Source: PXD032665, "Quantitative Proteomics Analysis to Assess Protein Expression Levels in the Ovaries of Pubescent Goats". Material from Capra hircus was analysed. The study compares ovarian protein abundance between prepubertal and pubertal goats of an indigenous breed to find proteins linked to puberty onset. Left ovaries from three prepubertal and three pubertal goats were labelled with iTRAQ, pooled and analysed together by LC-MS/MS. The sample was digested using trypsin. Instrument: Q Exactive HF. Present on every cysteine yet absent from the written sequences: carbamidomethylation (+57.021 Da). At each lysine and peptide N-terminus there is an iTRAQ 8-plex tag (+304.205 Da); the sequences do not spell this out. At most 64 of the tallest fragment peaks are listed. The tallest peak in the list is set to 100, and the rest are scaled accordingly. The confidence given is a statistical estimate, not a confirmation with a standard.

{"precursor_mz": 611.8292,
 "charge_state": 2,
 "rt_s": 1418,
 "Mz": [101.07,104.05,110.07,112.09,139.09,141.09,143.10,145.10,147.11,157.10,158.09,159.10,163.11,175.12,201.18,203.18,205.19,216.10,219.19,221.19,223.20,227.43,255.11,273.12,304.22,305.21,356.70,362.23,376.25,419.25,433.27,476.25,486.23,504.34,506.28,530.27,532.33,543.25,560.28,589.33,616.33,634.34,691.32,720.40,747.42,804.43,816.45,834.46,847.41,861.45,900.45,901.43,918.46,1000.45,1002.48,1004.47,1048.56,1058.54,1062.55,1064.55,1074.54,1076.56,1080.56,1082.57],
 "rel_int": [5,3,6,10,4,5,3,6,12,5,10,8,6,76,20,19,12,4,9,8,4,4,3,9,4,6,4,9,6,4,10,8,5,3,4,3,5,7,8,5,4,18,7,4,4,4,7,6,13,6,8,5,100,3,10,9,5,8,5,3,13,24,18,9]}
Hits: {"GGSQLSVDR": "90%"}
Mass error: -14.8 ppm; Share of listed intensity explained: 32%; Bond coverage: 7 of 8; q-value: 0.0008
Peaks accounted for: y1 at 175.12, y4 at 476.25, y5 at 589.33, y7 at 804.43, y8 at 861.45, b1 at 362.23, b2 at 419.25, b3 at 506.28, b4 at 634.34, b5 at 747.42, b6 at 834.46, b8 at 1048.56, y1-NH3 at 158.09, y2-NH3 at 273.12, b4-H2O at 616.33, b6-H2O at 816.45, imm(Q) at 101.07, imm(R-NH3) at 112.09, whole tag at 305.21